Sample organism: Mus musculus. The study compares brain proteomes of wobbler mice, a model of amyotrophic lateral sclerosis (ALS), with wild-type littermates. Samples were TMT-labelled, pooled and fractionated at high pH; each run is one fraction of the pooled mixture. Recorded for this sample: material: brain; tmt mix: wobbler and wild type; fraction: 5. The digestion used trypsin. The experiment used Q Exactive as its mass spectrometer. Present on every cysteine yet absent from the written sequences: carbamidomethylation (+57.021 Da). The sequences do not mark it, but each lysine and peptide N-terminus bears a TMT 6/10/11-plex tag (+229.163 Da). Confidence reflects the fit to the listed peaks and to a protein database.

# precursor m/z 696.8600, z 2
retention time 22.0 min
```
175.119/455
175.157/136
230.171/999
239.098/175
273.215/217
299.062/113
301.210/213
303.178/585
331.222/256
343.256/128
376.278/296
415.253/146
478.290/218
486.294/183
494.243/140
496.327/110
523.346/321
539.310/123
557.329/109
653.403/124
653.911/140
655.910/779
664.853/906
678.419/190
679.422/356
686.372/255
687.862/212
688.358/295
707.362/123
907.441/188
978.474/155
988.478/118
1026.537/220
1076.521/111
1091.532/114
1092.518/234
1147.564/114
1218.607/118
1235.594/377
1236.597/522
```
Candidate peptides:
#1 ANAAETMSAAAR (0.99)
PTMs: only the fixed ones
Chemical formula: C53[13C]4H98N17[15N]O20S
Error: +1.8 ppm
Explained intensity: 38%
Bonds covered: 7 of 11
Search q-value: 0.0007
Protein match: Gamma-aminobutyric acid receptor subunit alpha-4 (Gabra4, Q9D6F4)
Marked peaks: cleaved tag = 230.171 | y1 = 175.119 | p-H2O²⁺ isotope = 688.358 | b5 = 686.372 | y11 = 1092.518 | a1 = 273.215 | b1 = 301.210 | p-H2O²⁺ = 687.862 | y9 = 907.441 | b3 = 486.294 | y10 = 978.474 | b2 = 415.253 | y7 = 707.362 | b11 = 1218.607 | b10 = 1147.564 | b4 = 557.329